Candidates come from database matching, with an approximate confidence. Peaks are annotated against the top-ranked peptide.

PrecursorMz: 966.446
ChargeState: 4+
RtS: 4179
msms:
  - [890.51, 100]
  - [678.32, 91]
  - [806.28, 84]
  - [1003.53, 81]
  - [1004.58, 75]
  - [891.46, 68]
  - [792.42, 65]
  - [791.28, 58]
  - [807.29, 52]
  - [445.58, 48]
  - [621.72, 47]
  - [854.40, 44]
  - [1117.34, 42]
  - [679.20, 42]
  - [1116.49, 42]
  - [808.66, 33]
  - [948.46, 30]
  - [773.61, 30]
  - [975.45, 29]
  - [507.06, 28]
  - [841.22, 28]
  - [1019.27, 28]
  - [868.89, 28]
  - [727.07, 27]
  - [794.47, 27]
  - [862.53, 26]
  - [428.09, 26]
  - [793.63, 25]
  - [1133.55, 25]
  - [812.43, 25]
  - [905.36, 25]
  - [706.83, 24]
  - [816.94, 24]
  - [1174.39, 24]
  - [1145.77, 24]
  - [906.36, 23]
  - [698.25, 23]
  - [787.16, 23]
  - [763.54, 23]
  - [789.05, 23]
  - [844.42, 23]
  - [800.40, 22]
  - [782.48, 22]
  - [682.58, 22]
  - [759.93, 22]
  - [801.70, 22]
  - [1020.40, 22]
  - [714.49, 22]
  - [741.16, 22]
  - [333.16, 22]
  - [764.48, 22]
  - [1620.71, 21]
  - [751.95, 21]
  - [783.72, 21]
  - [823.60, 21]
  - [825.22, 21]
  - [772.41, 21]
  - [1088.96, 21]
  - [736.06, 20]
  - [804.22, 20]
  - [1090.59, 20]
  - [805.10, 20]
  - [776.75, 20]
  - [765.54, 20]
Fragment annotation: 333.16 = y3+; 428.09 = b4+; 445.58 = b8++; 507.06 = y5+; 678.32 = y7+; 679.20 = y7+ iso1; 759.93 = b16++; 791.28 = b7+; 806.28 = y8+; 807.29 = y8+ iso1; 890.51 = b8+; 891.46 = b8+ iso1; 905.36 = y9+; 975.45 = a9+; 1003.53 = b9+; 1019.27 = y10+; 1020.40 = y10+ iso1; 1116.49 = b10+; 1133.55 = y11+
Interpretation: RVGDFSEVLIGGGSGSAAAC(+57.02)FGFSGGGNNNNVQGNSSGTR picked at isotope +1
Probability correct: 85%
Alternative assignments: none close
Modifications: carbamidomethylation on C20 | Formula: C158H245N53O59S | Calculated mass: 3860.7521 Da | Explained intensity: 43% | Backbone bonds with an ion: 13 of 39 | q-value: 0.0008 | Precursor neutral mass: 3861.755 Da (M+1 peak) | Stretches of unproven order: R1-D4, F5-E7, G11-S16, A17-N29, G34-N35, G38-R40

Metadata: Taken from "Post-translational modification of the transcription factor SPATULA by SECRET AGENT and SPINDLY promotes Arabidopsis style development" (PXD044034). The biological material was derived from Arabidopsis thaliana. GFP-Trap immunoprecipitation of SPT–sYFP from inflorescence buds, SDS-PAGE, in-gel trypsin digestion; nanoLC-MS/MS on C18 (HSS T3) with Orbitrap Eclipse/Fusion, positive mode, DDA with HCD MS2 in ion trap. The digestion used trypsin. How were the ions fragmented? By HCD. Fragments were measured at unit resolution, so match them within 0.5 m/z.